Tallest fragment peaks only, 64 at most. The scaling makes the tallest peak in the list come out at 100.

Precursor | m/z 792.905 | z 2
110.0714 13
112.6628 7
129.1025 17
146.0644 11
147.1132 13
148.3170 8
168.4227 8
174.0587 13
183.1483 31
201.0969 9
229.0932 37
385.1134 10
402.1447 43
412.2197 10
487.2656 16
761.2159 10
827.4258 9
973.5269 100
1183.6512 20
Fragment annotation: y1 = 147.1132, y9 = 973.5269, y9++ = 487.2656, y11 = 1183.6512, b1 = 174.0587, b3 = 402.1447, y1-H2O = 129.1025, b3-NH3 = 385.1134, a1 = 146.0644, int(NN-CO) = 201.0969, int(NN) = 229.0932, int(IPSN) = 412.2197
Putative peptide: (ac)-MNNPIPSNLKSEAK
Estimated probability: 0.90
Mods: acetylation on the N-terminus; Calculated monoisotopic mass: 1583.7977 Da; Bonds covered: 4 of 13; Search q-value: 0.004; Source protein: SH3 domain-containing YSC84-like protein 1 (SH3YL1, Q96HL8); Position in protein: 1-14; Protein's organism: Homo sapiens; Measured neutral mass: 1583.795 Da

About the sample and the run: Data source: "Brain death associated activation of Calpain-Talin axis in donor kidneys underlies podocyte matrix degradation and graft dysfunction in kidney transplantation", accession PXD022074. Sample source (organism): Homo sapiens. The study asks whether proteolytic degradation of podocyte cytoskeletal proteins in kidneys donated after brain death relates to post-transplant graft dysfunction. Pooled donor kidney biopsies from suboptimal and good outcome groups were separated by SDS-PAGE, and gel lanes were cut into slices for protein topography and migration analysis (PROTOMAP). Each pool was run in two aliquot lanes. Sample details: run type: fraction series; material: kidney cortex biopsy, pooled; fraction: gel slice 16. Digestion protease: trypsin. Instrument used: Q Exactive HF.